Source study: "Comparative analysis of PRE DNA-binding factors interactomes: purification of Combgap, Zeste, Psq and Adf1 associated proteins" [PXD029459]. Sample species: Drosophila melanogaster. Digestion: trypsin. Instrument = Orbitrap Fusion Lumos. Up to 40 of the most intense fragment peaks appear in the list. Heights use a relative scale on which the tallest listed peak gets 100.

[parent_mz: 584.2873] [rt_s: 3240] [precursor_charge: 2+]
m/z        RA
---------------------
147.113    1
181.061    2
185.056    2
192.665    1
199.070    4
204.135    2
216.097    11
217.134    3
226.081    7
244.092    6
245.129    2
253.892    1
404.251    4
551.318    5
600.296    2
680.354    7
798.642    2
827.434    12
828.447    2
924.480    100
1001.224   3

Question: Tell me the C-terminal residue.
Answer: Lysine, symbol K.

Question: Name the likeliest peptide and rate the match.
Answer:
1) NEPFEFSLGK: secure, 99%

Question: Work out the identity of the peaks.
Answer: y1 147.113 | y2 204.135 | a2 216.097 | internal-PF-CO 217.134 | b2-H2O 226.081 | b2 244.092 | internal-PF 245.129 | y4 404.251 | y5 551.318 | y6 680.354 | y7 827.434 | y8 924.480